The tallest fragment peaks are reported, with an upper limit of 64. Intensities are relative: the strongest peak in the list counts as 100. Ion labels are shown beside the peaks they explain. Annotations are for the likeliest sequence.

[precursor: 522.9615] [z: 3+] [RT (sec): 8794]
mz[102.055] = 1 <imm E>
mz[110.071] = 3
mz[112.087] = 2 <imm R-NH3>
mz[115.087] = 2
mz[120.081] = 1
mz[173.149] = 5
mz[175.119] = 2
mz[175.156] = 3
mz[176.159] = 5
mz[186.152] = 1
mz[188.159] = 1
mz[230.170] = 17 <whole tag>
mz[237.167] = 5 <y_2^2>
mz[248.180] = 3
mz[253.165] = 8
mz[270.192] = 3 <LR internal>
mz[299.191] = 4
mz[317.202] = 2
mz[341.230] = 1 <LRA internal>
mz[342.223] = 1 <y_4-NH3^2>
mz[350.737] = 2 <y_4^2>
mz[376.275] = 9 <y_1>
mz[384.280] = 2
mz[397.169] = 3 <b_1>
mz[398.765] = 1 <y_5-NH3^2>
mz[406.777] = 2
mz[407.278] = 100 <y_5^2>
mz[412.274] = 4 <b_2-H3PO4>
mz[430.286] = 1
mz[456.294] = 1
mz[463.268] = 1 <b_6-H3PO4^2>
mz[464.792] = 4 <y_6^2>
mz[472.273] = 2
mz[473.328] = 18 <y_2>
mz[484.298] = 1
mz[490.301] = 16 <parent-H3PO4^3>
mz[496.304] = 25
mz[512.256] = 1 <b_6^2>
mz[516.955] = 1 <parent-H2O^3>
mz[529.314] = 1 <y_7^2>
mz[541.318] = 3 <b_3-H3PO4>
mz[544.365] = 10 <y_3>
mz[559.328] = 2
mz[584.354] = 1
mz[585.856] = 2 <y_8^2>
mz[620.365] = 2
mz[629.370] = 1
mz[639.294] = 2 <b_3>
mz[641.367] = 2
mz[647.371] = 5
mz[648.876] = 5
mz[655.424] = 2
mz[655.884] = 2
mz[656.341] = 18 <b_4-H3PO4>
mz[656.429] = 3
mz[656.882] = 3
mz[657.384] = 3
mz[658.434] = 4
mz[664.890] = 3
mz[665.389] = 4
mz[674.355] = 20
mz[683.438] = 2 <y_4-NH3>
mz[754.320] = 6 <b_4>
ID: (tmt)-S(ph)LEDLRAPK(tmt) (0.99)
Modifications: a TMT 6/10/11-plex tag on the N-terminus, phosphorylation on S1 and a TMT 6/10/11-plex tag on K9
Molecular formula: C60[13C]8H118N15[15N]2O22P
Intensity explained: 63%
Backbone bonds with an ion: 8 of 8
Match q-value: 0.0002
Residues the ladder does not order: none

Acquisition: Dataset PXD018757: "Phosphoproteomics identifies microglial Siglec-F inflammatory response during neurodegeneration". Biological source: Mus musculus. Conditions of this sample: method: TMT labelled, phosphopeptide enrichment, LC-MS/MS. Proteolysis: trypsin. The fragments were produced by HCD.